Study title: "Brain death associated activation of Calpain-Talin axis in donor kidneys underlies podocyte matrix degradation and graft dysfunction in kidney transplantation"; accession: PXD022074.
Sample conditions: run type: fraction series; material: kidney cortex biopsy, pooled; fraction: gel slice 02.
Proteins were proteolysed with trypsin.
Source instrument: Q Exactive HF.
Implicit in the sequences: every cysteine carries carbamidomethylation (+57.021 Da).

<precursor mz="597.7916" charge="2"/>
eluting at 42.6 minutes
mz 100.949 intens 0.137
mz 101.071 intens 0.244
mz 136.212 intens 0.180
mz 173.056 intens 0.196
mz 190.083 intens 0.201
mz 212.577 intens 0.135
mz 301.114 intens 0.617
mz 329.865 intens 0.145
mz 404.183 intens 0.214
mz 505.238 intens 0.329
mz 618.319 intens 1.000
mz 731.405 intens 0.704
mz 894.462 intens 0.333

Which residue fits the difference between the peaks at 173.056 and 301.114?
Difference 128.058, in line with glutamine (Q) (residue mass 128.059).

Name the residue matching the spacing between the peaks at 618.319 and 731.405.
Delta = 113.086; match: leucine or isoleucine (L/I) (residue mass 113.084).

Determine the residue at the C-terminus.
R = arginine.

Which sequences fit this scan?
DGQYLLTGGDR (99%)

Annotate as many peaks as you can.
404.183 → y4
505.238 → y5
618.319 → y6
731.405 → y7
894.462 → y8
173.056 → b2
301.114 → b3
101.071 → imm Q

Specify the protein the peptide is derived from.
Lipopolysaccharide-responsive and beige-like anchor protein (LRBA, P50851), residues 2790 to 2800.

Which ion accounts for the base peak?
m/z 618.319 is assigned as y6, that is, the last 6 residues (LTGGDR), charge 1+.